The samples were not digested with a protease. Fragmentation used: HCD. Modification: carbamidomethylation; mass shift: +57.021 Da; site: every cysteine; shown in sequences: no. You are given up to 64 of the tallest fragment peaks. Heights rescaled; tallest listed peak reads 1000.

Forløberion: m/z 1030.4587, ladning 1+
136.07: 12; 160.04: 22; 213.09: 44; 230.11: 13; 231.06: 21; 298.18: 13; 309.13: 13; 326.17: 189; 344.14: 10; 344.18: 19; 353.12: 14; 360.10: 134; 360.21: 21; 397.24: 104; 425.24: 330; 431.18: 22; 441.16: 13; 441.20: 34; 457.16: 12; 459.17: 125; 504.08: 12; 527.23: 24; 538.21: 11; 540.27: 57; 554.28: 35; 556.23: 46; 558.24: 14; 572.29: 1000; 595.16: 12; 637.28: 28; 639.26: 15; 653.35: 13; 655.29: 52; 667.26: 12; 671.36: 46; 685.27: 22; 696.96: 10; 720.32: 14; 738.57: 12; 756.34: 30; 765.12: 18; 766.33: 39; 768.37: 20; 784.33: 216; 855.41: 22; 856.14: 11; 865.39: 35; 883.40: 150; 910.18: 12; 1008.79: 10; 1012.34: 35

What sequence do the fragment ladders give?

The precursor ion at m/z 1030.4587 carries charge 1+, so its neutral mass is 1029.451 Da.

We read the y series from the C-terminus, starting from water plus a proton (19.018):
y(n) 360.21: +341.19 = an unassigned stretch
y(n) 572.29: +212.08 = tentatively D + P, order unknown
y(n) 671.36: +99.07 = V
Intact peptide (MH+) less the final y ion: 359.10 = an unassigned stretch

With a proton (1.007) as the starting point, the b ladder from the N-terminus reads:
b2 231.06: +230.05 = a mass that would fit D + D
b3 360.10: +129.04 = E
b4 459.17: +99.07 = V
b5 556.23: +97.06 = P
b7 784.33: +228.10 = tentatively D + L/I, or E + V, or M + P, or N + N, order unknown
b8 883.40: +99.07 = V
Going from the last b ion to the whole peptide (MH+ minus water): 129.05 = E

Joining the ladders at b 556.23 and y 360.21: 115.03 = D
Joining the ladders at b 784.33 and y 360.21: 113.07 = L/I

From these steps alone: [230.05 Da]EVPDLVE. I and L are not distinguished.

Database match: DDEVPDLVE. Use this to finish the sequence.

230.05: DD, 230.054 by calculation
Total: 1029.450 Da calculated, 1029.451 Da from the precursor.

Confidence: confident
Ions assigned:
213.09,internal PD
231.06,b2
326.17,internal EVP
344.14,internal DEV
360.10,b3
360.21,y3
425.24,internal VPDL
431.18,a4
441.16,b4-H2O
441.20,internal DEVP
459.17,b4
538.21,b5-H2O
554.28,y5-H2O
556.23,b5
572.29,y5
653.35,y6-H2O
671.36,y6
756.34,a7
766.33,b7-H2O
784.33,b7
855.41,a8
865.39,b8-H2O
883.40,b8